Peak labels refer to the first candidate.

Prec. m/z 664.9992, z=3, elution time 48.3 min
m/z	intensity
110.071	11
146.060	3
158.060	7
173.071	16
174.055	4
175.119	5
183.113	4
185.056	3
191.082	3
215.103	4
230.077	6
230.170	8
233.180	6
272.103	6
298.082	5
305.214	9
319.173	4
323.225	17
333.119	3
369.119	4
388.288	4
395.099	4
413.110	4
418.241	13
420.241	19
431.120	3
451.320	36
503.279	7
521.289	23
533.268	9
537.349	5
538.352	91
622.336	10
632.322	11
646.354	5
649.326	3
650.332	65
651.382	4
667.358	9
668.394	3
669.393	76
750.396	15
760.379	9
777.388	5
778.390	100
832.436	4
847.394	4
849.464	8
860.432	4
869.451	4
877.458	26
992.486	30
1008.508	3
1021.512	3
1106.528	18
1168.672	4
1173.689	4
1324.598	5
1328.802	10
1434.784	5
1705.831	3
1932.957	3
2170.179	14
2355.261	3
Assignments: 451.320 is y1 | 538.352 is y2 | 669.393 is y3 | 420.241 is b1 | 521.289 is b2 | 650.332 is b3 | 778.390 is b4 | 877.458 is b5 | 992.486 is b6 | 1106.528 is b7 | 1324.598 is b8 | 651.382 is y3-H2O | 869.451 is y4-H2O | 503.279 is b2-H2O | 632.322 is b3-H2O | 760.379 is b4-H2O | 860.432 is b5-NH3 | 622.336 is a3 | 750.396 is a4 | 849.464 is a5 | 215.103 is VD internal | 230.077 is DN internal | 333.119 is NW[+31.9898] internal | 305.214 is tag ion
Hits:
1) [+304.2071]-DTEQVDNW[+31.9898]MSK[+304.2071] [good]
Modified residues: a TMTpro tag on the N-terminus, dioxidation on W8 and a TMTpro tag on K11; Formula: C72[13C]14H135N17[15N]4O30S; Precursor error: +0.1 ppm; Intensity explained: 71%; Bonds covered: 10 of 10

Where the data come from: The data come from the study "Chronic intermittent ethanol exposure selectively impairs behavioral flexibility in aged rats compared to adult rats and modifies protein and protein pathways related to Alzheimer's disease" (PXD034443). The specimen is from Rattus norvegicus. Recorded for this sample: material: hippocampus; time: young adult (8 weeks old at start); tmt mix: ethanol gavage and water gavage rats; fraction: 15. Proteolysis was carried out with trypsin. Mass spectrometer: Q Exactive HF.